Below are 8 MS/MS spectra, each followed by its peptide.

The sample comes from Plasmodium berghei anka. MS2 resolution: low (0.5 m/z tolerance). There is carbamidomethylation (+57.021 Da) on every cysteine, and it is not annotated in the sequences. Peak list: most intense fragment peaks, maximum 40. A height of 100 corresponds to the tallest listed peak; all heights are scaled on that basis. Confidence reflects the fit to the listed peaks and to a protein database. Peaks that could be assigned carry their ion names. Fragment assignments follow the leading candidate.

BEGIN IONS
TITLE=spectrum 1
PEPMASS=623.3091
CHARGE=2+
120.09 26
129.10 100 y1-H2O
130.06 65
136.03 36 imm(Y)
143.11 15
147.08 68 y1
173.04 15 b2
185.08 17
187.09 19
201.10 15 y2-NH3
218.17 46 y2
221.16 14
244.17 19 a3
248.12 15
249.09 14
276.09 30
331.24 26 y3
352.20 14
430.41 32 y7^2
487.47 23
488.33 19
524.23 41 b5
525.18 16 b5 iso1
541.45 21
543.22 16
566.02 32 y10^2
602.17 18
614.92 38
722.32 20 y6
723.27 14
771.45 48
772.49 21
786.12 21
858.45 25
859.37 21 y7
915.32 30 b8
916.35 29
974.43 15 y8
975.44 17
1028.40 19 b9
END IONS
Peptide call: N(+0.98)GVDHVYELAK 0.99
Backbone bonds with an ion: 8 of 10 | Order not fixed by the main ion series: V6-E8

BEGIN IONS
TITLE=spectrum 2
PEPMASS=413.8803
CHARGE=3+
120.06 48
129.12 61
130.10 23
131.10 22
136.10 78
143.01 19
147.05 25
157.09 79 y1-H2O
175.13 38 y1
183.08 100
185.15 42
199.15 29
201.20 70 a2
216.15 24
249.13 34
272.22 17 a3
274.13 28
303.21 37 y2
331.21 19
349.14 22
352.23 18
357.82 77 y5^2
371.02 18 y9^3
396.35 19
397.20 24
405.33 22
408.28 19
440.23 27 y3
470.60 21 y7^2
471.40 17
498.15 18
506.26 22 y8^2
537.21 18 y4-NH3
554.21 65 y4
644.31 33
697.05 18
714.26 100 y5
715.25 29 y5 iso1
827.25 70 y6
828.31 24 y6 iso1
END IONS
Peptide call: EVAILCNHQR 0.99
Backbone bonds with an ion: 9 of 9 | Order not fixed by the main ion series: none

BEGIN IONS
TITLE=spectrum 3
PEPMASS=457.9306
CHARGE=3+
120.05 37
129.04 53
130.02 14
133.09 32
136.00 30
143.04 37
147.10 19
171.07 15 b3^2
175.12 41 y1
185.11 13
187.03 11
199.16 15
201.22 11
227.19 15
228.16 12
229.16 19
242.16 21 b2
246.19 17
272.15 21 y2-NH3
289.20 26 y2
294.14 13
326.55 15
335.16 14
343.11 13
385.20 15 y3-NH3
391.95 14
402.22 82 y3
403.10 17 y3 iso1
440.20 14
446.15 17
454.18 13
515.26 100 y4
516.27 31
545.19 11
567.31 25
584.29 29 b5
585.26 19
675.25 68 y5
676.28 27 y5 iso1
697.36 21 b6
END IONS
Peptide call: LKVENICLLNR 0.99
Backbone bonds with an ion: 8 of 10 | Order not fixed by the main ion series: L1-K2, E4-N5

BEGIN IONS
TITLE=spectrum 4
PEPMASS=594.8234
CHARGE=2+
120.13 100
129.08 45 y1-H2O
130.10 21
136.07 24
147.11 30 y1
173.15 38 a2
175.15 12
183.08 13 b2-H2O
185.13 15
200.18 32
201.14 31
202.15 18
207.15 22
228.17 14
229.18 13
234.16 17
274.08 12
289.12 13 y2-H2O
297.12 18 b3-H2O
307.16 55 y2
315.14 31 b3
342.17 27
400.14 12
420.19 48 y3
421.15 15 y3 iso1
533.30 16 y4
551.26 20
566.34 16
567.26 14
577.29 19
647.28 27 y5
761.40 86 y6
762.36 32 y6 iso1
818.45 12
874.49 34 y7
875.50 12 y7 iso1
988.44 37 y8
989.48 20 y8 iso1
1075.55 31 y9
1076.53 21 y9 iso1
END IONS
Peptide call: LSNINNILCK 0.99
Backbone bonds with an ion: 9 of 9 | Order not fixed by the main ion series: none

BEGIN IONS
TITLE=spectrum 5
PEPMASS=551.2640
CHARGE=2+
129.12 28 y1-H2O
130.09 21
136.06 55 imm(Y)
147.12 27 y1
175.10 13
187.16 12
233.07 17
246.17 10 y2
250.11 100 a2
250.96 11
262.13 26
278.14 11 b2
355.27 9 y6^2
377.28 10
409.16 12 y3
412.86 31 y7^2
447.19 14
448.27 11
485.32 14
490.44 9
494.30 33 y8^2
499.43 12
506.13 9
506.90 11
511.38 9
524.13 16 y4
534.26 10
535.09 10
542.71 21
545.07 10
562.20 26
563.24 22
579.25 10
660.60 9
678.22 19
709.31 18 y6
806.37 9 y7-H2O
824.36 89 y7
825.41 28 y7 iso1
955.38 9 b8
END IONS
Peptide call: NYN(+0.98)GKDYVK 0.99
Backbone bonds with an ion: 7 of 8 | Order not fixed by the main ion series: G4-K5

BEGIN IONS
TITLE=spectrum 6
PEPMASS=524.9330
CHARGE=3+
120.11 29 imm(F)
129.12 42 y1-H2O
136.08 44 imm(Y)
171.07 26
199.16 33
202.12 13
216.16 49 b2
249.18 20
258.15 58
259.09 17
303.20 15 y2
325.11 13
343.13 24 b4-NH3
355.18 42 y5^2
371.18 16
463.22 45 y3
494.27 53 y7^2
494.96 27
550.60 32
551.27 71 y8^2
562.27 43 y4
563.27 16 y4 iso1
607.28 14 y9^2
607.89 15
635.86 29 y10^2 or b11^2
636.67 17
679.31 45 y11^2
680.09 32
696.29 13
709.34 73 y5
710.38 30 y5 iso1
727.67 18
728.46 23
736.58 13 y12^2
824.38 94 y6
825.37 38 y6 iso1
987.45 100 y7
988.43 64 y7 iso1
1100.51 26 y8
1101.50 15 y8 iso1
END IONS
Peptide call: TNSGLLYDFVCRK 0.99
Backbone bonds with an ion: 10 of 12 | Order not fixed by the main ion series: S3-G4, R12-K13

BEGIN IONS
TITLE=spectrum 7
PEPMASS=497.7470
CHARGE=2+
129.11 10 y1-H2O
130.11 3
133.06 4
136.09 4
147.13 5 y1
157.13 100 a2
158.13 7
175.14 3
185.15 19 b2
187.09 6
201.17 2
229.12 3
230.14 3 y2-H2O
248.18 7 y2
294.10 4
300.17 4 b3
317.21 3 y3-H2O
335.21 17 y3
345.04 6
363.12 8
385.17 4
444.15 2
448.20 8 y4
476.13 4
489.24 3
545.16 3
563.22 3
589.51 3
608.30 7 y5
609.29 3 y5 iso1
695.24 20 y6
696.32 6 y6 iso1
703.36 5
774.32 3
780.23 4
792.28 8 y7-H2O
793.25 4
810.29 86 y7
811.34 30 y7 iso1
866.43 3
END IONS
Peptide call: AIDSCLSTK 0.99
Backbone bonds with an ion: 7 of 8 | Order not fixed by the main ion series: A1-I2

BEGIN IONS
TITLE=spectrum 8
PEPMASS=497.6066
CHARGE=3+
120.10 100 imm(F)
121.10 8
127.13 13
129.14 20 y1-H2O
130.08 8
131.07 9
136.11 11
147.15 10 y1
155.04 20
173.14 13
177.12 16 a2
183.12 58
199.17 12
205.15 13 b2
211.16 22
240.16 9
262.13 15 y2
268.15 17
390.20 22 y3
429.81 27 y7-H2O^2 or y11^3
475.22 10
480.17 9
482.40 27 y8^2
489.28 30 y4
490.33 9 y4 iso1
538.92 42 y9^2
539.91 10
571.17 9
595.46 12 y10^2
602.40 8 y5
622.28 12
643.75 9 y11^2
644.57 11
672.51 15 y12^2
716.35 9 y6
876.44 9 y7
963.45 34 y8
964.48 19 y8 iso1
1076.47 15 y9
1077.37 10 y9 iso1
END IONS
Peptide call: FGPIISCNIVKDK 0.99
Backbone bonds with an ion: 12 of 12 | Order not fixed by the main ion series: none